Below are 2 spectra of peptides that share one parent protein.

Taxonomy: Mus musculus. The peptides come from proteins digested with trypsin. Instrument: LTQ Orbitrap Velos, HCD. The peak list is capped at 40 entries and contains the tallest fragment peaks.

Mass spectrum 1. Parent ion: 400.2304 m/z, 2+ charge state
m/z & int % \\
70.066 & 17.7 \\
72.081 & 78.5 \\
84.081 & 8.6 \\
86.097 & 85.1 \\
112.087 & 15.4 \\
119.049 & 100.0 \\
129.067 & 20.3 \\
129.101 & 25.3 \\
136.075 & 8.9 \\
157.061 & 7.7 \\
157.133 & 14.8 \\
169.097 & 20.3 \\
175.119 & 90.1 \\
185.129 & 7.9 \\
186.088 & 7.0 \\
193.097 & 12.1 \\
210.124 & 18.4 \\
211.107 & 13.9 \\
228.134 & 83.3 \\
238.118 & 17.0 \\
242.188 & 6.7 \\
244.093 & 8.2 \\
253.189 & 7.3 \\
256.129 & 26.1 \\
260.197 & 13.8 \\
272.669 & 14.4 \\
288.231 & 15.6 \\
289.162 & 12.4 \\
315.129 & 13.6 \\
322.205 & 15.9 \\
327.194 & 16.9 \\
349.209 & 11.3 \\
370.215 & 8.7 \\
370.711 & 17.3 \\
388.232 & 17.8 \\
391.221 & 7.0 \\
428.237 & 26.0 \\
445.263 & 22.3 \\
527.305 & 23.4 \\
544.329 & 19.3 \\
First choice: (ac)-NVVGGRR
Conf.: fairly confident
Also possible: nothing close
Matched peaks: imm. V 72.081, imm. R-NH3 112.087, a1 129.067, b1 157.061, y1 175.119, a2 228.134, b2-H2O 238.118, b2 256.129, y5^2 272.669, y6^2 322.205, parent-H2O^2 391.221, y4-NH3 428.237, y4 445.263, y5-NH3 527.305, y5 544.329

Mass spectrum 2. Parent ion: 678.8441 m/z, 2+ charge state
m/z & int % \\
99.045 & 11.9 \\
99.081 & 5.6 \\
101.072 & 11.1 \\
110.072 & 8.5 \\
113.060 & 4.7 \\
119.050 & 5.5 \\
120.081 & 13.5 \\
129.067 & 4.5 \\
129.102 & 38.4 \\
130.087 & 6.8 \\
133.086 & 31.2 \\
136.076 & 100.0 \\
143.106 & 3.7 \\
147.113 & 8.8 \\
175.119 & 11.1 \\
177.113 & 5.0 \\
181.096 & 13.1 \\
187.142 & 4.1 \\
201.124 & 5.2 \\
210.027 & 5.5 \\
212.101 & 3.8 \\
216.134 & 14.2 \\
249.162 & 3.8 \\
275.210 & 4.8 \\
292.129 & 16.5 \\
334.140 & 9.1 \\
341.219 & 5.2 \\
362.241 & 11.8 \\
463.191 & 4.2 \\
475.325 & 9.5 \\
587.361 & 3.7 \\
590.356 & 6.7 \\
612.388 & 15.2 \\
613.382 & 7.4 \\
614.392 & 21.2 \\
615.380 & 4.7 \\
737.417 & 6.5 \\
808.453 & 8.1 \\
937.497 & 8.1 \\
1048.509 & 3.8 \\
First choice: GAYQEAFDISKK
Conf.: confident
Also possible: nothing close
Matched peaks: a2 101.072, imm. F 120.081, b2 129.067, y1-H2O 129.102, y1-NH3 130.087, imm. Y 136.076, y1 147.113, internal IS 201.124, internal SK 216.134, y2 275.210, b3 292.129, internal AFD 334.140, y3 362.241, y4 475.325, y5 590.356, y6 737.417, y7 808.453, y8 937.497

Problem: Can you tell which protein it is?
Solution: 14-3-3 protein theta (Ywhaq, P68254).

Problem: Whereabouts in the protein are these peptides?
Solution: NVVGGRR (50-56), GAYQEAFDISKK (147-158).

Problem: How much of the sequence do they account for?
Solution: 19/245 residues (8%).